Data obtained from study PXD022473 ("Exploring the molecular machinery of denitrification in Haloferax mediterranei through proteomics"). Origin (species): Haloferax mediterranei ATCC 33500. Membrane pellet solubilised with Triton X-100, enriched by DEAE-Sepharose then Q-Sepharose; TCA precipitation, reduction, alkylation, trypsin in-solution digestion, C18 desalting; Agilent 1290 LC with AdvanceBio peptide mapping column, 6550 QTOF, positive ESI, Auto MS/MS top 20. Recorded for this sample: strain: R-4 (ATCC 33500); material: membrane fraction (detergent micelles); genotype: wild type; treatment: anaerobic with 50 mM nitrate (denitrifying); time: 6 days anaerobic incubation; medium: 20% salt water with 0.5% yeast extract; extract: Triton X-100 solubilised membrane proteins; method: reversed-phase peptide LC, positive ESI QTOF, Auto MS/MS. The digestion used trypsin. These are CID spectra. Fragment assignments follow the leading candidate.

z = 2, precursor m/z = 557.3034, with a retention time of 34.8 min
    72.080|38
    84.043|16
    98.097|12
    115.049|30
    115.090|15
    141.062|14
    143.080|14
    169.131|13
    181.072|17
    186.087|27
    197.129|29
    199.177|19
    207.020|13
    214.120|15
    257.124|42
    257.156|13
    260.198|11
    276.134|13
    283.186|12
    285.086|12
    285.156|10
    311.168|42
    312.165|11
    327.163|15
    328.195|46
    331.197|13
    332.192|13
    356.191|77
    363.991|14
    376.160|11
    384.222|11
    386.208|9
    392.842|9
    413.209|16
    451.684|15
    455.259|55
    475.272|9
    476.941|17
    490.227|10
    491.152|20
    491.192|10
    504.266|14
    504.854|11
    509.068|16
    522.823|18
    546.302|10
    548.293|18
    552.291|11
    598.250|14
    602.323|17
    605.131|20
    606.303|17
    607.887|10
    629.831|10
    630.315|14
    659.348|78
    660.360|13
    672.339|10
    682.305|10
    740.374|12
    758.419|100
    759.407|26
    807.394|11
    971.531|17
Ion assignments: 758.42: y8; 659.35: y7; 356.19: b5; 455.26: b6; 328.20: a5; 257.12: b4; 72.08: immonium V; 186.09: internal-AGG; 548.29: precursor-H2O++; 602.32: y6; 971.53: y11; 214.12: internal-GGV; 143.08: b2; 285.16: internal-AGGV
Hits:
1. AAGGVVGGADIAR 90%
PTMs: none; Backbone bonds with an ion: 5 of 12; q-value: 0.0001; Protein match: Glycerol-3-phosphate dehydrogenase (glpB, I3R4Z6); Protein positions: 385-397; Taxon: Haloferax mediterranei; Measured neutral mass: 1112.592 Da; Residues the ladder does not order: G8-R13